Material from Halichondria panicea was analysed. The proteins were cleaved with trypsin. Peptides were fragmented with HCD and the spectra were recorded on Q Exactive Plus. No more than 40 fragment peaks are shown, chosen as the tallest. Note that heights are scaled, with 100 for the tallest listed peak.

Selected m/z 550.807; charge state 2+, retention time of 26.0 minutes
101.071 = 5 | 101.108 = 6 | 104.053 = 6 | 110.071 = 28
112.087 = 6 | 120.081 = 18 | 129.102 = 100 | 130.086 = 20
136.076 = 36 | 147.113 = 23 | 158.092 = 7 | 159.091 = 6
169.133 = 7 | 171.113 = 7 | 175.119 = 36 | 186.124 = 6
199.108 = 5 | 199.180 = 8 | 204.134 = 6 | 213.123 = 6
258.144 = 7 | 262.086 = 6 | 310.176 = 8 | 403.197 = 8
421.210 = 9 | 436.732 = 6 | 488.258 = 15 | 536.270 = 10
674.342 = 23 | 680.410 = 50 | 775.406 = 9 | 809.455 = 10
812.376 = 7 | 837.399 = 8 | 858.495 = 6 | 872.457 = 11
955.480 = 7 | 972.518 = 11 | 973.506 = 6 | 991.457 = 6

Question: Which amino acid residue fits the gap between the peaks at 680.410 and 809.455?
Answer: The spacing of 129.045 matches glutamate (E), whose residue mass is 129.043.

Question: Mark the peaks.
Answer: 680.410 is y6; 136.076 is imm(Y); 175.119 is y1; 972.518 is y8; 809.455 is y7; 421.210 is b3; 403.197 is b3-H2O; 158.092 is y1-NH3; 101.108 is a1; 112.087 is imm(R-NH3)

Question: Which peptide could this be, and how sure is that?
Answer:
#1 KYEPPLPTR (prob. 0.98)

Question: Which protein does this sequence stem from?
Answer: 26S proteasome regulatory subunit 4 (A0A3S8NUZ7), residues 27 to 35.